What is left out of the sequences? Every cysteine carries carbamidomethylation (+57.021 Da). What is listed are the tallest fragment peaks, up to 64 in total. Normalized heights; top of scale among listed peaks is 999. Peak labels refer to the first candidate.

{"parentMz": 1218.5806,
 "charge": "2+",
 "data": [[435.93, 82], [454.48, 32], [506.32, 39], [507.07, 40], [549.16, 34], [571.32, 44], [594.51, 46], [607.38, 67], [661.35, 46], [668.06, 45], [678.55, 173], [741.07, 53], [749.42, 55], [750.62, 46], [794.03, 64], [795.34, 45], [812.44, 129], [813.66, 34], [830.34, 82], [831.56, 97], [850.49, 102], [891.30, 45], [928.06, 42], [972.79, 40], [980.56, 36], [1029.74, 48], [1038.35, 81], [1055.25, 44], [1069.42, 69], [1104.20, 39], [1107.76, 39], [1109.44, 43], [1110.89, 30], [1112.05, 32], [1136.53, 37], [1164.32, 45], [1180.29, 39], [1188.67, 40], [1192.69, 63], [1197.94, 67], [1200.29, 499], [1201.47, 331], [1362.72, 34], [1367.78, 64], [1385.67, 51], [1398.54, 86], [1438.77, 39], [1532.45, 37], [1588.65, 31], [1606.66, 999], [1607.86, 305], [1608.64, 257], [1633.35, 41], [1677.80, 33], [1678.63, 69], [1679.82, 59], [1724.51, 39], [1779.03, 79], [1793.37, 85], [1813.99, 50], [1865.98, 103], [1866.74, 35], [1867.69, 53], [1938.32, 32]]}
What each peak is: 1606.66 y_16 | 678.55 y_6 | 812.44 b_9-H2O | 1865.98 y_19 | 850.49 y_8 | 1398.54 b_15 | 830.34 b_9 | 1038.35 y_10 | 1779.03 y_18 | 607.38 y_5 | 1367.78 y_13 | 749.42 y_7 | 661.35 y_6-NH3 | 571.32 b_6 | 1109.44 y_11 | 1438.77 y_14 | 506.32 y_4 | 980.56 b_11-H2O | 1677.80 y_17 | 1588.65 y_16-H2O
Potential peptides:
- VAEAEASTAPAAEEASTTAATEETK [99%]
Mods: none; Formula: C99H162N26O45; Theoretical neutral mass: 2435.1187 Da; Precursor mass error: +11.5 ppm; From protein: Uncharacterized protein (M408DRAFT_332069, A0A0C2WC24); Position in protein: 45-69; Species: Serendipita vermifera; Neutral mass: 2435.147 Da; Order not fixed by the main ion series: V1-A6, P10-A11, S16-T17, E22-K25

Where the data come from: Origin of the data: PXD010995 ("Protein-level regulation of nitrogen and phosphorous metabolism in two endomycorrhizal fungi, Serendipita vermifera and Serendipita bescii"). Material from Serendipita vermifera MAFF 305830 was analysed. Recorded for this sample: method: 2D LC-MS/MS, LTQ Orbitrap. Protease used: trypsin. Fragment m/z values are accurate only to about 0.5.